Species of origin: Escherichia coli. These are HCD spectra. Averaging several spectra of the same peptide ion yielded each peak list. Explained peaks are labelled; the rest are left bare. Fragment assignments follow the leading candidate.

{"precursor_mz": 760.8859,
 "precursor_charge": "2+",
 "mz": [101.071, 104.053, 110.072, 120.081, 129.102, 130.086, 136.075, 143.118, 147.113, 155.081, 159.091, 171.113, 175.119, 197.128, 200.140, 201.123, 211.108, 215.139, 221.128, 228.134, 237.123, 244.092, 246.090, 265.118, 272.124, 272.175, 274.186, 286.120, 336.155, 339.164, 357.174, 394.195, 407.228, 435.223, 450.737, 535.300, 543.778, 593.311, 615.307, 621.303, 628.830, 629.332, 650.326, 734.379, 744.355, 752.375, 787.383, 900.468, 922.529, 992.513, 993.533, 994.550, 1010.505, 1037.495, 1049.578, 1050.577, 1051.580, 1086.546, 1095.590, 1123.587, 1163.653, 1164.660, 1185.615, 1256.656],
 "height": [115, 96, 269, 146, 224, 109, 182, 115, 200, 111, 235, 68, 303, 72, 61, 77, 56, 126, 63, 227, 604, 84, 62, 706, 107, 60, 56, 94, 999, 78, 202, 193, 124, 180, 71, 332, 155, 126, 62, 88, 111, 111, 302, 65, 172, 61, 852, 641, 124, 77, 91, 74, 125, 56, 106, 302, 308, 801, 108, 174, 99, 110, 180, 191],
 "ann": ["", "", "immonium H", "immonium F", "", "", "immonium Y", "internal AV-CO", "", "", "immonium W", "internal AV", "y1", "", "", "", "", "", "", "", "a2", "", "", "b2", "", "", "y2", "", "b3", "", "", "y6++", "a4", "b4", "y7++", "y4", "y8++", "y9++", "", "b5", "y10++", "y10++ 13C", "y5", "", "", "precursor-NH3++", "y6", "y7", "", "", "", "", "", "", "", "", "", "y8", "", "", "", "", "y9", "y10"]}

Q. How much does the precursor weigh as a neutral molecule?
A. The neutral mass is 1519.757 Da, from (m/z − 1.00728) × 2.

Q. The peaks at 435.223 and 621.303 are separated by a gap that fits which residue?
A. The spacing comes out at 186.080. That corresponds to tryptophan (W), residue mass 186.079.

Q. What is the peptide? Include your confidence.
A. TYAVWLHDFNVR
Conf.: 0.99

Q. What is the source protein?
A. tRNA (adenine(37)-N6)-methyltransferase (trmO, P28634), residues 208 to 219.